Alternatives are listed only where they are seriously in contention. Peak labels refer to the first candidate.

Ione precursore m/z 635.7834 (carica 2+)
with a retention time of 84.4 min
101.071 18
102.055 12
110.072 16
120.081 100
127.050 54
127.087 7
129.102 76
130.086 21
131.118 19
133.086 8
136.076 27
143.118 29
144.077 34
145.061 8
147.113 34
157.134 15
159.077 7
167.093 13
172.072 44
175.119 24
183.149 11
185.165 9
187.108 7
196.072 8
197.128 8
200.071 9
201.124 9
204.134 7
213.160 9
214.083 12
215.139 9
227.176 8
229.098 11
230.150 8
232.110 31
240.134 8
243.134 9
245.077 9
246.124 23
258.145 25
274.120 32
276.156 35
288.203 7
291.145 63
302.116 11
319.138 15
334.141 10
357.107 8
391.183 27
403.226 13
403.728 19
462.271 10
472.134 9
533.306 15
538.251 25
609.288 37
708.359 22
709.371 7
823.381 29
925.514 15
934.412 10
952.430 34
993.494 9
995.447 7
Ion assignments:
ion	m/z
Imm-E	102.055
Imm-F	120.081
y1-H2O	129.102
y1-NH3	130.086
a1	144.077
y1	147.113
b1	172.072
int. ED	245.077
y2-H2O	258.145
y2	276.156
a2	291.145
b2-NH3	302.116
b2	319.138
int. AFD	334.141
y3	391.183
y4	538.251
y5	609.288
y6	708.359
y7	823.381
y8-H2O	934.412
y8	952.430
Sequence: [Carbamidomethyl]-NFEDVAFDEK
Confidence in the match: 0.85
PTMs: carbamidomethylation on the N-terminus | Chemical formula: C56H79N13O21 | Cleavages seen: 9 of 9 | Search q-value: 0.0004 | From protein: Protein disulfide-isomerase (P4HB, P07237) | Measured neutral mass: 1269.552 Da | Order taken from the database: none

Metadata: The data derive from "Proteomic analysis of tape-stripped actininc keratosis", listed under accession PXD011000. Taxonomy: Homo sapiens. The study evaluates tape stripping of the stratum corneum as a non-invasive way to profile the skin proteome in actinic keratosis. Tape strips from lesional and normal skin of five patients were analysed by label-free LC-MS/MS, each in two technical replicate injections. The sample: material: skin stratum corneum (tape strip); clinical group: actinic keratosis lesion. Proteins were cut into peptides with trypsin. MS2 spectra: HCD, acquired on Q Exactive.